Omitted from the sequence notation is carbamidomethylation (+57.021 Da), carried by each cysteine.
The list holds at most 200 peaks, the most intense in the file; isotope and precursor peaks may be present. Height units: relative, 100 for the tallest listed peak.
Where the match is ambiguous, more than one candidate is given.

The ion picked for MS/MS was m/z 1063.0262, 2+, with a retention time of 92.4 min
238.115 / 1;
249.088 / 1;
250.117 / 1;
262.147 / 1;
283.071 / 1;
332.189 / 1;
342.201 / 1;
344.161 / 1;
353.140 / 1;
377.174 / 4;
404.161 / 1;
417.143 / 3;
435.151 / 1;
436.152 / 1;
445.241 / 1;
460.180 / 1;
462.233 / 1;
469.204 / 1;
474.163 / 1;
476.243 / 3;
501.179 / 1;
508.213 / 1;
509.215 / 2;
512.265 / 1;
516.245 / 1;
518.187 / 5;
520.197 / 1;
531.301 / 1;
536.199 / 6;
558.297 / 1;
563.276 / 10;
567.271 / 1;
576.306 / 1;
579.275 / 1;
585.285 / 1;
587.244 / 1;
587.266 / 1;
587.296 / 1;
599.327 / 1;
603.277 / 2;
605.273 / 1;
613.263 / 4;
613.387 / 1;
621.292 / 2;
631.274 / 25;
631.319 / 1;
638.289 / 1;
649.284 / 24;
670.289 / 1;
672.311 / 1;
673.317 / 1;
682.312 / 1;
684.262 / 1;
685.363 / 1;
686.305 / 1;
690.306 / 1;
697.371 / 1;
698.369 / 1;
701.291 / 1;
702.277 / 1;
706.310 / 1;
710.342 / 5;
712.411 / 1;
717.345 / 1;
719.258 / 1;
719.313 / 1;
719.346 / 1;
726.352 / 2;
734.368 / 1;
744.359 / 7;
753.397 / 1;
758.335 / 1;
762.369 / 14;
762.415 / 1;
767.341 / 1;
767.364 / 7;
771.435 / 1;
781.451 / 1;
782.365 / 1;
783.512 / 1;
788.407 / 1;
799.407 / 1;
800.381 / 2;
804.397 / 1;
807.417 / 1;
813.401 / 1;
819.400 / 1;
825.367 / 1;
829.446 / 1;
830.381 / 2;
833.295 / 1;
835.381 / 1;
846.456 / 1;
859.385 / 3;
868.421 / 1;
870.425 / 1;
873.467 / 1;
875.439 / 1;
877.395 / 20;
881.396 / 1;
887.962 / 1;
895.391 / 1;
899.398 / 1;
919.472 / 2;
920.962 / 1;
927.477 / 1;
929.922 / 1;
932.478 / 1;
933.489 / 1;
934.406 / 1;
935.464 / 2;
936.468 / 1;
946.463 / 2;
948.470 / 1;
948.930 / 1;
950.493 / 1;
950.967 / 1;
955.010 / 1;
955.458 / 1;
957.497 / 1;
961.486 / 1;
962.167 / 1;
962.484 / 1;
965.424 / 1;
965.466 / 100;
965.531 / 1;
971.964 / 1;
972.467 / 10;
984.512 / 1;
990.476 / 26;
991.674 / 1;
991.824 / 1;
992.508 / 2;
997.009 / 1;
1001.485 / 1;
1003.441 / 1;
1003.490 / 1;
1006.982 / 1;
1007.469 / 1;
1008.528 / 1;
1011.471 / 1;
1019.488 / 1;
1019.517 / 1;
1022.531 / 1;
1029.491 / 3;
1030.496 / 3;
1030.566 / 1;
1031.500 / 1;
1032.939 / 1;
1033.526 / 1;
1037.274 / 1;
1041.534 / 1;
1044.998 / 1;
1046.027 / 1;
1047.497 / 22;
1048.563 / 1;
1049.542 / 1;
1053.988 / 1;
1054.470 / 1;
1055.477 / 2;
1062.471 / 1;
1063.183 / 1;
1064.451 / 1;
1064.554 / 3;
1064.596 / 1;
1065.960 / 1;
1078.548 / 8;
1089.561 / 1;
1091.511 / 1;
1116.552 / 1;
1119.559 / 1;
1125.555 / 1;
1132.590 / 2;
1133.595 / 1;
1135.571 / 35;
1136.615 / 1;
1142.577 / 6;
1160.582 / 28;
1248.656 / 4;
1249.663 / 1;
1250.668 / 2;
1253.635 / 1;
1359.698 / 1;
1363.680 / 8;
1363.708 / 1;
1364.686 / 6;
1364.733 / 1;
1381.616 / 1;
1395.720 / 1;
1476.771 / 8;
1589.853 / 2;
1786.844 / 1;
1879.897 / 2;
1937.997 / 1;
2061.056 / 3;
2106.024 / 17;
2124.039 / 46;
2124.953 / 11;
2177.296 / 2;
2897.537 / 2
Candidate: DATM[Oxidation]TILDIGIPTGFSVDSR
How sure: 99%
Mods: oxidation on M4 | Theoretical neutral mass: 2124.0409 Da | Share of listed intensity explained: 68% | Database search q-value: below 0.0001 | Measured neutral mass: 2124.038 Da | Residues the ladder does not order: D1-T3, S19-R20
Peak assignments:
internal-TM[Oxidation]: 249.088
y(2): 262.147
internal-ILD: 342.201
y(3): 377.174
b(4)-H2O: 417.143
b(4): 435.151
y(4): 476.243
b(5)-H2O: 518.187
b(5): 536.199
y(5): 563.276
b(6)-CH4SO: 585.285
a(6): 621.292
b(6)-H2O: 631.274
b(6): 649.284
b(7)-CH4SO: 698.369
y(6): 710.342
a(7): 734.368
b(7)-H2O: 744.359
b(7): 762.369
y(7): 767.364
b(8)-CH4SO: 813.401
b(8)-H2O: 859.385
y(8): 868.421
b(8): 877.395
y(17)++: 919.472
y(18)-NH3++: 961.486
a(9): 962.484
y(9): 965.466
b(9)-H2O: 972.467
b(9): 990.476
b(10)-H2O: 1029.491
b(10)-H2O isotope: 1030.496
b(10)-H2O 2nd isotope: 1031.500
b(10): 1047.497
y(10): 1078.548
a(11): 1132.590
a(11) isotope: 1133.595
y(11): 1135.571
b(11)-H2O: 1142.577
b(11): 1160.582
y(12): 1248.656
y(12) isotope: 1249.663
y(13): 1363.680
y(13) isotope: 1364.686
y(14): 1476.771
y(15): 1589.853

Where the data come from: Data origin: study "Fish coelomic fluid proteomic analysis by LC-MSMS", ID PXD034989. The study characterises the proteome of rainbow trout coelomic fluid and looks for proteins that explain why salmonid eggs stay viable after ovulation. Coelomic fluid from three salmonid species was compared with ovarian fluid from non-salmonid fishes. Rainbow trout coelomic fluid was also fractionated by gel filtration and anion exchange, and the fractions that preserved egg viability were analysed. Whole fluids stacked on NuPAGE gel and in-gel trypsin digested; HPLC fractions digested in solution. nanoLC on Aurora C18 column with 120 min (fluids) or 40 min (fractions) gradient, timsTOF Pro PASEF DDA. Digested with trypsin. MS instrument: timsTOF Pro.